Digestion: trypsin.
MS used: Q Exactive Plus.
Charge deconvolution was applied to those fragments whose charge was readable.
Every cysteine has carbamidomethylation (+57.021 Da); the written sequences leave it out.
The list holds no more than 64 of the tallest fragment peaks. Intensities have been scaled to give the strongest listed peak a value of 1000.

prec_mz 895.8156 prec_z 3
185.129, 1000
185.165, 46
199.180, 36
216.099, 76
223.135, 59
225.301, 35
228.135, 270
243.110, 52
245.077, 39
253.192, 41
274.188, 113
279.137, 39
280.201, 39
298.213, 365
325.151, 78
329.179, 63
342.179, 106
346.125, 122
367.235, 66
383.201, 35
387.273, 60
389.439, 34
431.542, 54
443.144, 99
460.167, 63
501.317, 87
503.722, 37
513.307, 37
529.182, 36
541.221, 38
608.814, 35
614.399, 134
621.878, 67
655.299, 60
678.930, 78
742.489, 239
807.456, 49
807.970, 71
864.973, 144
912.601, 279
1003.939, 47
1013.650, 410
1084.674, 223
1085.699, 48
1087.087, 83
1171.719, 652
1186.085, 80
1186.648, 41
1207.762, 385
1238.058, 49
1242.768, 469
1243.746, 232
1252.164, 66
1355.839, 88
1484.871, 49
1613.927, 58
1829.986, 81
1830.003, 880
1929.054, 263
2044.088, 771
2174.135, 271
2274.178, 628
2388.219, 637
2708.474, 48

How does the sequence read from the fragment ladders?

At charge 3+, a precursor m/z of 895.8156 gives a neutral mass of 2684.425 Da.

y ions: C-terminus first, starting mass water plus a proton (19.018):
y2 274.188: +255.170 = a gap that could be R + V
y3 387.273: +113.085 = L/I
y4 501.317: +114.044 = N
y5 614.399: +113.082 = L/I
y6 742.489: +128.090 = K
y8 912.601: +170.112 = a gap that could be A + V, or G + L/I
y9 1013.650: +101.049 = T
y10 1084.674: +71.024 = A
y11 1171.719: +87.045 = S
y12 1242.768: +71.049 = A
y13 1355.839: +113.071 = L/I
y14 1484.871: +129.032 = E
y15 1613.927: +129.056 = E
y17 1830.003: +216.076 = a gap that could be D + T, or E + S
y18 1929.054: +99.051 = V
y19 2044.088: +115.034 = D
y21 2274.178: +230.090 = a gap that could be E + T, or M + V
y22 2388.219: +114.041 = N
The whole peptide (MH+) lies 297.21 above the last y ion, matching residues not identified by this step

The b ions, taken from the N-terminus, build up from a proton (1.007):
b2 185.129: +184.122 = a gap that could be A + L/I
b3 298.213: +113.084 = L/I
b5 513.307: +215.094 = a gap that could be N + T, or Q + S

Between the cleavages of b 513.307 and y 2274.178, by the precursor mass: 101.05 = T
Between the cleavages of b 513.307 and y 2044.088, by the precursor mass: 129.04 = E

Reading, N- to C-terminus: <184.122>LNTEDV<216.076>EELASAT<170.112>KLNL<255.170> (unresolved stretches are given as masses). L is written for L/I.

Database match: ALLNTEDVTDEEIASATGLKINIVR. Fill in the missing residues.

The gap of 184.122 is AL, calculated 184.121.
The gap of 216.076 is TD, calculated 216.075.
The gap of 170.112 is GL, calculated 170.106.
The gap of 255.170 is VR, calculated 255.170.
Peptide mass: 2684.423 Da (calculated).

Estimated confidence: 99%
Peak assignments:
y2 274.188
y3 387.273
y4 501.317
y5 614.399
y6 742.489
y8 912.601
y9 1013.650
y10 1084.674
y11 1171.719
y12 1242.768
y12(2+) 621.878
y13 1355.839
y14 1484.871
y15 1613.927
y15(2+) 807.456
y16(2+) 864.973
y17 1830.003
y18 1929.054
y19 2044.088
y20(2+) 1087.087
y21 2274.178
y22 2388.219
b2 185.129
b3 298.213
b5 513.307
y22-NH3(2+) 1186.085
b3-H2O 280.201
internal-NT 216.099
internal-LN 228.135
internal-ED 245.077
internal-TED 346.125
internal-NTED 460.167